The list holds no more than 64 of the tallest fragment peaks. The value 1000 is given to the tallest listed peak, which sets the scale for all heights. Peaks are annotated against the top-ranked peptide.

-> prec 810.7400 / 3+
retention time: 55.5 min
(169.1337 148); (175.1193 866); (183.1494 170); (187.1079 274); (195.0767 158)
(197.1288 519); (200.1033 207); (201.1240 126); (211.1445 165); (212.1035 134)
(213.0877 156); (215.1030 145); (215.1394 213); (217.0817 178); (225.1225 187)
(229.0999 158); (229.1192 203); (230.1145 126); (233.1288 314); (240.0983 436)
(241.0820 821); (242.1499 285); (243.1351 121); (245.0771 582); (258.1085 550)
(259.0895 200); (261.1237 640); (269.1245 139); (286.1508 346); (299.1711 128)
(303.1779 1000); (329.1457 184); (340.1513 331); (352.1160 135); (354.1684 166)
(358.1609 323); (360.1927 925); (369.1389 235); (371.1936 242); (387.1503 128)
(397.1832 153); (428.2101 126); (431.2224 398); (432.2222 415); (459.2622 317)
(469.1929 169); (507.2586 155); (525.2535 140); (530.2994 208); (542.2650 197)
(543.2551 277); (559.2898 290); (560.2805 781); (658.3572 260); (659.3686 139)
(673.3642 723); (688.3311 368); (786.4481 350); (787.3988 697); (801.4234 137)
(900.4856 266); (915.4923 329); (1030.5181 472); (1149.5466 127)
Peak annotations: 303.18 [y2], 360.19 [b3], 175.12 [y1], 560.28 [y4], 673.36 [y5], 787.40 [b7], 261.12 [int(PY)], 245.08 [int(DE)], 258.11 [int(QE)], 197.13 [b2], 1030.52 [y8], 240.10 [int(QE-18)], 432.22 [y3], 688.33 [int(PYVAQE)], 786.45 [y6], 286.15 [y2-17], 340.15 [int(EID-18)], 915.49 [y7], 358.16 [int(EID)], 459.26 [b4], 233.13 [int(PY-28)], 559.29 [int(PYVAQ)], 242.15 [int(LQ)], 543.26 [y4-17], 900.49 [b8], 658.36 [b6], 371.19 [int(QEI)], 215.14 [int(EI-28)], 530.30 [b5], 200.10 [int(AQ)], 229.12 [int(ID)], 542.27 [y4-18], 225.12 [int(EI-18)], 329.15 [int(AQE)], 217.08 [int(DE-28)], 169.13 [a2], 299.17 [int(VAQ)], 201.12 [int(ID-28)], 230.11 [int(QE-28)], 243.14 [int(EI)]
Interpretation: VPYVAQEIQ(deam)EEIDELLQEQR [85%] / VPYVAQEIQEEIDELLQEQR picked at isotope +1 [10%]
A deamidated peptide is hard to tell from a heavier isotope of the unmodified one.
Precursor error: +0.8 ppm | Matched intensity: 76% | From protein: Amyloid beta precursor like protein 2 (APLP2, Q06481) | Residues: 550-569 | Protein's organism: Homo sapiens

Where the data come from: The sample analysed here came from Homo sapiens. Sample details: material: urinary exosomes. Cleavage enzyme: trypsin. Dissociation method: HCD.